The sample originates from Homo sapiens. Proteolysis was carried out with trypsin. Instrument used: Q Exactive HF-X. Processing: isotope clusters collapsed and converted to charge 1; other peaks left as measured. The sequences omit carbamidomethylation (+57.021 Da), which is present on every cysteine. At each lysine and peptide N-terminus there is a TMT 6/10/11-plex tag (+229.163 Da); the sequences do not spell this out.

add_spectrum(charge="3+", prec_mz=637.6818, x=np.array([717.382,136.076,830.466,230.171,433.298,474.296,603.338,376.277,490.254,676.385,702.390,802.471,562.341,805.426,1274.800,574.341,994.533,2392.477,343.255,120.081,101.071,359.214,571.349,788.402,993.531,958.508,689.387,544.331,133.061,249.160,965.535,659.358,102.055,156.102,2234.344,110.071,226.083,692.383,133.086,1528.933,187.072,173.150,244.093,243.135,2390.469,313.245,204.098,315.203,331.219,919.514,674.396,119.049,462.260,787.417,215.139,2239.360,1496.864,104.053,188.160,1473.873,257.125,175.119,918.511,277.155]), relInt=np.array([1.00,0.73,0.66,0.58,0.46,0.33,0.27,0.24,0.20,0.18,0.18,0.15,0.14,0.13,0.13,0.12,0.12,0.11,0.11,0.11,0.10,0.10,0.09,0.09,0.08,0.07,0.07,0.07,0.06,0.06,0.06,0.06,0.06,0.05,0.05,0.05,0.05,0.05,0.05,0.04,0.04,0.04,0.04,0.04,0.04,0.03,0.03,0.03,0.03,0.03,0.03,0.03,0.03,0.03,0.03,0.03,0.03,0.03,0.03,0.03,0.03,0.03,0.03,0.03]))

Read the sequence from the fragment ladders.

Precursor neutral mass is 1910.024 Da (m/z 637.6818, charge state 3+).

y series, read from the C-terminus, starting from water plus a proton (19.018):
y1 376.277: +357.259 = K(+229.16)
y2 433.298: +57.021 = G
y3 562.341: +129.043 = E
y4 676.385: +114.044 = N
y5 805.426: +129.041 = E
y6 918.511: +113.085 = L/I
The whole peptide (MH+) lies 992.52 above the last y ion, matching a gap of unknown composition

Take a proton (1.007) as the start and read the b series from the N-terminus:
b1 359.214: +358.207 = E with the terminal +229.16
b2 490.254: +131.040 = M
b3 603.338: +113.084 = L/I
b4 717.382: +114.044 = N
b5 830.466: +113.084 = L/I
b6 993.531: +163.065 = Y

With a calculated mass of 1910.022 Da, EMLNLYIENEGK is the matched peptide. These steps cannot tell L from I.

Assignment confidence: almost certain, 99%
Peak annotations: 102.055 E immonium, 104.053 M immonium, 136.076 Y immonium, 187.072 EG internal, 215.139 IE-CO internal, 226.083 EN-H2O internal, 230.171 whole tag, 243.135 IE internal, 244.093 EN internal, 249.160 LY-CO internal, 277.155 LY internal, 331.219 a1, 359.214 b1, 376.277 y1, 433.298 y2, 462.260 a2, 490.254 b2, 544.331 y3-H2O, 562.341 y3, 603.338 b3, 659.358 y4-NH3, 676.385 y4, 689.387 a4, 702.390 y10-H2O²⁺, 717.382 b4, 787.417 y5-H2O, 788.402 y5-NH3, 802.471 a5, 805.426 y5, 830.466 b5, 918.511 y6, 965.535 a6, 993.531 b6